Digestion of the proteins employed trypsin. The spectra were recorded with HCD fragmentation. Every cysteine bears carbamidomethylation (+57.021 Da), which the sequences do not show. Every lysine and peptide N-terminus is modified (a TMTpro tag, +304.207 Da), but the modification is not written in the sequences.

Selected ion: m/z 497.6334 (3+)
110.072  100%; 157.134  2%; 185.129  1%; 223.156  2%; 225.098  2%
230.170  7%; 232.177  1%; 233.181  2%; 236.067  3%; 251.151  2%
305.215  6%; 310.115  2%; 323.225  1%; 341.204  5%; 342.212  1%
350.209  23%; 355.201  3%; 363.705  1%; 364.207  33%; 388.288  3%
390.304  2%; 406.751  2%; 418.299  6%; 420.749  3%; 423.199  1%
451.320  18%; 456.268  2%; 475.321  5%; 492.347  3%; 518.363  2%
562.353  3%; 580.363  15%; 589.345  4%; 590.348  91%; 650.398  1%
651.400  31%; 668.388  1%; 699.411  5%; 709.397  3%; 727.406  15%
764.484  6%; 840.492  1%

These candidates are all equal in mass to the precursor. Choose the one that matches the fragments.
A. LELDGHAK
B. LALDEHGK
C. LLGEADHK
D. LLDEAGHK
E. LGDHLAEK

E fits best.

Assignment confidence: 99%
Assigned peaks: 110.07 (Imm-H); 157.13 (internal-LA-CO); 185.13 (internal-LA); 223.16 (internal-HL-CO); 251.15 (internal-HL); 305.22 (tag ion); 310.12 (internal-GDH); 355.20 (b4-H2O++); 364.21 (b4++); 390.30 (a1); 418.30 (b1); 420.75 (b5++); 423.20 (internal-GDHL); 451.32 (y1); 456.27 (b6++); 475.32 (b2); 562.35 (a3); 580.36 (y2); 590.35 (b3); 651.40 (y3); 699.41 (a4); 709.40 (b4-H2O); 727.41 (b4); 764.48 (y4); 840.49 (b5)